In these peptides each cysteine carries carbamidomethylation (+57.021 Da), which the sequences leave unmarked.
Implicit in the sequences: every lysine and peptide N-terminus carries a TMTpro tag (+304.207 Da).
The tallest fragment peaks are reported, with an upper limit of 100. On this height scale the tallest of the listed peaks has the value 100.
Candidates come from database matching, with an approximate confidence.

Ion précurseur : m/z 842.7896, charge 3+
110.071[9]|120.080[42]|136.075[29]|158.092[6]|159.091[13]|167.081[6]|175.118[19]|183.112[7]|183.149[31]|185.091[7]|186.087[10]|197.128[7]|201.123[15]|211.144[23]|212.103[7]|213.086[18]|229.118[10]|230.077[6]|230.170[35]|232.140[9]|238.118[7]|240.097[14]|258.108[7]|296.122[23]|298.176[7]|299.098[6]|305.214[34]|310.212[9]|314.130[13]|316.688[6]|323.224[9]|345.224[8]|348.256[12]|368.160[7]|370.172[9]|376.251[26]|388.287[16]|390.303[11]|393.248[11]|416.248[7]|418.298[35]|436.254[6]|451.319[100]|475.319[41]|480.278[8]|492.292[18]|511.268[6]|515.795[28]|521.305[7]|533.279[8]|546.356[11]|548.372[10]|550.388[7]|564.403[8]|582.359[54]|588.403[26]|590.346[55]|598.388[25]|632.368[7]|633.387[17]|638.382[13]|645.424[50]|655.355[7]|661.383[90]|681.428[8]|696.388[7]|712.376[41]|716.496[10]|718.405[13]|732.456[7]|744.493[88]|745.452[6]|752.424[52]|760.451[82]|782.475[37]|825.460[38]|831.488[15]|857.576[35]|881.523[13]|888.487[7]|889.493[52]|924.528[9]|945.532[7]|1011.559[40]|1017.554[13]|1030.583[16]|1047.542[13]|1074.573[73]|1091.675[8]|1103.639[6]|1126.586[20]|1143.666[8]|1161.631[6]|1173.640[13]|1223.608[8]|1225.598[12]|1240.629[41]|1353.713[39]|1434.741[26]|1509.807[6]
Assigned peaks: 175.118 is y1 | 232.140 is y2 | 345.224 is y3 | 492.292 is y4 | 655.355 is y5 | 712.376 is y6 | 825.460 is y7 | 924.528 is y8 | 1011.559 is y9 | 1126.586 is y10 | 1240.629 is y11 | 1353.713 is y12 | 1509.807 is y14 | 418.298 is b1 | 475.319 is b2 | 590.346 is b3 | 661.383 is b4 | 760.451 is b5 | 889.493 is b6 | 1017.554 is b7 | 1074.573 is b8 | 1173.640 is b9 | 158.092 is y1-NH3 | 1223.608 is y11-NH3 | 390.303 is a1 | 633.387 is a4 | 732.456 is a5 | 186.087 is QG internal | 201.123 is VE-CO internal | 229.118 is VE internal | 230.077 is NN(deam) internal | 240.097 is EQ-H2O internal | 258.108 is EQ internal | 368.160 is GYF internal | 120.080 is immonium F | 136.075 is immonium Y | 305.214 is intact tag
Putative IDs:
- LGDAVEQGVINN(deam)SVLGYFIGR 98%
Mods: deamidation on N12
Share of listed intensity explained: 47%
Backbone bonds with an ion: 20 of 20
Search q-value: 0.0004
Protein match: Glycine--tRNA ligase (Gars1, Q9CZD3)
Residues: 382-402
Protein's organism: Mus musculus
Observed mass: 2525.347 Da

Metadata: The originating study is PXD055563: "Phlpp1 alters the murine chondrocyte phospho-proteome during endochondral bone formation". Organism(s): Mus musculus. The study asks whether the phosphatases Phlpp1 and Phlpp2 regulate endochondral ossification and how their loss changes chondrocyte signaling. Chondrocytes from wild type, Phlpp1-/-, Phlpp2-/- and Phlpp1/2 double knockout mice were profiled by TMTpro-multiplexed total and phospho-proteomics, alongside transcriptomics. Conditions of this sample: material: chondrocytes; extract: total protein (unenriched); fraction: 10. Enzyme: trypsin. MS/MS acquired on Orbitrap Fusion Lumos.